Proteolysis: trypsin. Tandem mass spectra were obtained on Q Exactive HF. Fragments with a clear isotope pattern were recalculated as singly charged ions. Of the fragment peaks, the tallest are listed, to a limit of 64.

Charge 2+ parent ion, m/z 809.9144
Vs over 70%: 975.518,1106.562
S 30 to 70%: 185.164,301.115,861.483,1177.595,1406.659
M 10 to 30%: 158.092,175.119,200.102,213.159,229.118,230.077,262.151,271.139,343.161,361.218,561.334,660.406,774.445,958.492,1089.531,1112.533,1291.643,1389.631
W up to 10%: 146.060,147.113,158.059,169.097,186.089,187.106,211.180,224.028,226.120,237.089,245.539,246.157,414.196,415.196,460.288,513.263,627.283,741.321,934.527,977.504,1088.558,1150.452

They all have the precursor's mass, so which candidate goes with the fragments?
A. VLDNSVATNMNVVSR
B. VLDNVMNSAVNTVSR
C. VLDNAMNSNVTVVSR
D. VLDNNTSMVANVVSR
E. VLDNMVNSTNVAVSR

VLDNAMNSNVTVVSR, listed as C. A count of matched b and y ions gives 8 for A, 7 for B, 15 for C, 8 for D and 7 for E.

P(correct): 99%
Peak annotations:
| m/z | ion |
|---|---|
| 175.119 | y1 |
| 262.151 | y2 |
| 361.218 | y3 |
| 460.288 | y4 |
| 561.334 | y5 |
| 660.406 | y6 |
| 774.445 | y7 |
| 861.483 | y8 |
| 975.518 | y9 |
| 1106.562 | y10 |
| 1177.595 | y11 |
| 1291.643 | y12 |
| 1406.659 | y13 |
| 213.159 | b2 |
| 513.263 | b5 |
| 158.092 | y1-NH3 |
| 958.492 | y9-NH3 |
| 1088.558 | y10-H2O |
| 1089.531 | y10-NH3 |
| 1389.631 | y13-NH3 |
| 627.283 | b6-NH3 |
| 741.321 | b7-NH3 |
| 185.164 | a2 |
| 169.097 | VS-H2O internal |
| 186.089 | NA internal |
| 187.106 | VS internal |
| 229.118 | LD internal |
| 230.077 | DN internal |
| 301.115 | DNA internal |
| 343.161 | LDN internal |
| 414.196 | LDNA internal |
| 415.196 | NSNV internal |